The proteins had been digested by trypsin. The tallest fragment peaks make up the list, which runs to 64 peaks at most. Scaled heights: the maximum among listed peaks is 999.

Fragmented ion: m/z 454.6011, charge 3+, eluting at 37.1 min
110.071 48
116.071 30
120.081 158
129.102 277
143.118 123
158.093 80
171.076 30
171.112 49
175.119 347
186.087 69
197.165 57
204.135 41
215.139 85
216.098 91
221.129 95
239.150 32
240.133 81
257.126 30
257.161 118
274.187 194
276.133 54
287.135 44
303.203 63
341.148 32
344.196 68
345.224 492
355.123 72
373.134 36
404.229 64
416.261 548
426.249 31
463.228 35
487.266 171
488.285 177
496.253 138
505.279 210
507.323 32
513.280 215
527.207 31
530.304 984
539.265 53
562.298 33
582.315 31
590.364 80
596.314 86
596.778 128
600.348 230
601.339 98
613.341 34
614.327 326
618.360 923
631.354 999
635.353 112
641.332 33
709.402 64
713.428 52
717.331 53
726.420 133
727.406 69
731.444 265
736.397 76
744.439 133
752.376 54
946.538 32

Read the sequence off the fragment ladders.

Given a precursor m/z of 454.6011 and a charge of 3+, the neutral mass equals 1360.781 Da.

y-ion ladder, read starting at the C-terminus, from H2O plus a proton (19.018):
y1 175.119: +156.101 = R
y2 274.187: +99.068 = V
y3 345.224: +71.037 = A
y4 416.261: +71.037 = A
y5 530.304: +114.043 = N
y6 631.354: +101.050 = T
y7 744.439: +113.085 = L/I
Taking the last y ion from MH+ leaves 617.35 = an open gap

With a proton (1.007) as the starting point, the b ladder from the N-terminus reads:
b2 257.161: +256.154 = possibly K + Q
b3 404.229: +147.068 = F
b4 505.279: +101.050 = T
b5 618.360: +113.081 = L/I
b6 731.444: +113.084 = L/I
b8 946.538: +215.094 = possibly N + T, or Q + S

Sequence with mass gaps: {256.154}FTLLTNAAVR. Leu and Ile weigh the same, so both are written L.

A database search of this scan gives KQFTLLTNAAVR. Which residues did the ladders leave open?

KQ weighs 256.154, for the gap of 256.154.
Calculated mass 1360.783 Da; observed 1360.781 Da.

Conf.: 99%
Assigned peaks: b2-H2O 2+ = 120.081, int(AV-CO) = 143.118, y1-NH3 = 158.093, int(AV) = 171.112, y1 = 175.119, int(NA) = 186.087, int(TL) = 215.139, int(TN) = 216.098, b2-H2O = 239.150, b2-NH3 = 240.133, int(NAA) = 257.126, b2 = 257.161, y2 = 274.187, int(QF) = 276.133, int(TNA) = 287.135, y3 = 345.224, b3 = 404.229, y4 = 416.261, b4-H2O = 487.266, b4 = 505.279, y5-NH3 = 513.280, y5 = 530.304, a5 = 590.364, b5-H2O = 600.348, b5-NH3 = 601.339, y6-H2O = 613.341, y6-NH3 = 614.327, b5 = 618.360, y6 = 631.354, b6-H2O = 713.428, y7-H2O = 726.420, y7-NH3 = 727.406, b6 = 731.444, y7 = 744.439, b8 = 946.538